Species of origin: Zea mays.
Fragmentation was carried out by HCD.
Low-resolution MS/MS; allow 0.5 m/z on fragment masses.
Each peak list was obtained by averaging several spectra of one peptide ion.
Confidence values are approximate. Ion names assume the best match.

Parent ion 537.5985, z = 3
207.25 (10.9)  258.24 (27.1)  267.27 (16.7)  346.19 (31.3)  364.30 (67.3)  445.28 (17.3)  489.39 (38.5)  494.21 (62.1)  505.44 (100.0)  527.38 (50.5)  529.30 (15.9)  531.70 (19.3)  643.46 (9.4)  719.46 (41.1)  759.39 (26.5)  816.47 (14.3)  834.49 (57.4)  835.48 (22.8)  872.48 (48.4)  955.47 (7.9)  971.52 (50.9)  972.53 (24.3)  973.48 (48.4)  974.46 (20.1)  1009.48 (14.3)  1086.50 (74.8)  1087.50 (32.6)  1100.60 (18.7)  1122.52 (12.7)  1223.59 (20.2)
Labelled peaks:
489.39  y4+
719.46  y6+
834.49  y7+
971.52  y8+
1100.60  y9+
364.30  b3+
1122.52  b9+
258.24  y2-NH3+
816.47  y7-H2O+
759.39  b6-H2O+
531.70  parent-H2O+++
835.48  y7+ M+1
972.53  y8+ M+1
Candidate sequences:
- IHLFEHDDDVDKK (prob. 99%)
Mods: none
Calculated monoisotopic mass: 1609.7736 Da
Matched intensity: 42%
Order not fixed by the main ion series: I1-L3, V10-K13